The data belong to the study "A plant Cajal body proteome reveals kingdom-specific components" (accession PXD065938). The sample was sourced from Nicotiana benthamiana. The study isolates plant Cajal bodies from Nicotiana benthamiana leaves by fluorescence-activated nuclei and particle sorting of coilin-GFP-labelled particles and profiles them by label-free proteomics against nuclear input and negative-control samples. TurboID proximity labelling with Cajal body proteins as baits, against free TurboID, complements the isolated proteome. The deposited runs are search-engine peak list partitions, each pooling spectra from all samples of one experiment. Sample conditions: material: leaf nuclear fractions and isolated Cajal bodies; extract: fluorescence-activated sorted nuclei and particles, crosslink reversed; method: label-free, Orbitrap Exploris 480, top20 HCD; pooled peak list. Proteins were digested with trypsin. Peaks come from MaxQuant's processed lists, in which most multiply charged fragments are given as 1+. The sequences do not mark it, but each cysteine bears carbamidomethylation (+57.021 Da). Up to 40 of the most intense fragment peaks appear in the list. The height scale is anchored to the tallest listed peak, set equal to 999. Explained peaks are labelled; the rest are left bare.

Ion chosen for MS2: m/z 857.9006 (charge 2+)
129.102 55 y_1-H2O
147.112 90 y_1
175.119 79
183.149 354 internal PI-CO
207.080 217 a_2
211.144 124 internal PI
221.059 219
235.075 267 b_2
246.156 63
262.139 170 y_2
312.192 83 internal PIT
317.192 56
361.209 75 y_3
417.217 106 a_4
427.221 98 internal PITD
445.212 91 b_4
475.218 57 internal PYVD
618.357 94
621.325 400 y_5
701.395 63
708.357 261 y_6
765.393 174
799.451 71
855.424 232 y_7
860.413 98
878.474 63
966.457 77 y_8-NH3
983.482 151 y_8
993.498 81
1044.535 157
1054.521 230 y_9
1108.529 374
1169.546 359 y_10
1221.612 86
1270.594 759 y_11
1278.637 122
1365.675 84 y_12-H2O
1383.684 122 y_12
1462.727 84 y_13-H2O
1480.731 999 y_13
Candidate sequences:
1. M(ox)SPITDAQFSPYVDK - confident
Mods: oxidation on M1
Chemical formula: C76H115N17O26S
Precursor mass error: -3.1 ppm
Matched intensity: 75%
Backbone bonds with an ion: 12 of 14
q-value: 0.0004